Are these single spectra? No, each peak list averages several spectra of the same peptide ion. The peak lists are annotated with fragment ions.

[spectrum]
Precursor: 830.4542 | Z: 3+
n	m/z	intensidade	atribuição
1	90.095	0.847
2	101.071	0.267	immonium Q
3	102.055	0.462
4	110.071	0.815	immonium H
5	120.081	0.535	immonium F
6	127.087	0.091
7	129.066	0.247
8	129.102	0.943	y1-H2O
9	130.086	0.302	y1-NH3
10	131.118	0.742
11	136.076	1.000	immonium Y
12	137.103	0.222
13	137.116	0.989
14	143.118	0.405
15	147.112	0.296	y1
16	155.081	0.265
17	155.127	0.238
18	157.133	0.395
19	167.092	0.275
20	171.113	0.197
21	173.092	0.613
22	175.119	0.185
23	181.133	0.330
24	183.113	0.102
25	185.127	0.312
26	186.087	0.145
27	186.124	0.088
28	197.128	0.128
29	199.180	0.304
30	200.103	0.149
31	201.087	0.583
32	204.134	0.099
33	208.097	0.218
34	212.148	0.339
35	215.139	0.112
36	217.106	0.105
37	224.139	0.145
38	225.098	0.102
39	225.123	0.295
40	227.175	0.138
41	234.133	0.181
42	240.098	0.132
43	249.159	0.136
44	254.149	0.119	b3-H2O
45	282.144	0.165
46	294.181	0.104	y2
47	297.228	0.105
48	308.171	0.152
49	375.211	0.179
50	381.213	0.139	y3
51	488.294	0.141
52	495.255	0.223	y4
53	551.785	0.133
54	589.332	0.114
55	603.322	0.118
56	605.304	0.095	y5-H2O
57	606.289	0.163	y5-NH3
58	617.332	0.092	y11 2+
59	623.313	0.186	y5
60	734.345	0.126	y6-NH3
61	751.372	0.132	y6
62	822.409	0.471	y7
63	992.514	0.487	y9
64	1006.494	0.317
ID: ASLK(+8)YLSDHPK(+8)LQGIAQQNSFK
P(correct): 90%
Next best: none
Chemical formula: C99[13C]12H177N27[15N]4O33
Order not fixed by the main ion series: A1-K11, L12-Q13, G14-I15

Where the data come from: Source organism: Escherichia coli. MS/MS fragmentation: HCD.